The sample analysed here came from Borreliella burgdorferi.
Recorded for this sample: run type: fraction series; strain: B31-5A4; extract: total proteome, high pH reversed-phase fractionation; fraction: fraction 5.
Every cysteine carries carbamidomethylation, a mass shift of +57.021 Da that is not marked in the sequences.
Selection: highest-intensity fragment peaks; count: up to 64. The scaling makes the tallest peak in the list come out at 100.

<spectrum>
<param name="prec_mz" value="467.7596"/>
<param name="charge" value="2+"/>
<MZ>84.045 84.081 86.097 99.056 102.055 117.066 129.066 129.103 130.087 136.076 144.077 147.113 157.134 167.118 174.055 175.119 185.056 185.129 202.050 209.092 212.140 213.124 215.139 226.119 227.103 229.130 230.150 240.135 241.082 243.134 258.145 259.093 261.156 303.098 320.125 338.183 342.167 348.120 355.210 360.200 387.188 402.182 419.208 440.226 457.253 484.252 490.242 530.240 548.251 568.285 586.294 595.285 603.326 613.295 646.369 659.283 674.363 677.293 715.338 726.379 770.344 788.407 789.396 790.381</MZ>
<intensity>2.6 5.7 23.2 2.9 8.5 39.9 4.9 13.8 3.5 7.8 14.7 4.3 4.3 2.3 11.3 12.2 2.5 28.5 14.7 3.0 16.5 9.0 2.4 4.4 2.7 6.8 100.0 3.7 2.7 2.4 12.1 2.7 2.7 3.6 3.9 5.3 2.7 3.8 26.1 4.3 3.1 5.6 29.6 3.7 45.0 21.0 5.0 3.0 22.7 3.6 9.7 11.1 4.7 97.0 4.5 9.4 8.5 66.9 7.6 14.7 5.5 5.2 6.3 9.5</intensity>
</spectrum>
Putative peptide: no peptide assigned
Observed mass: 933.505 Da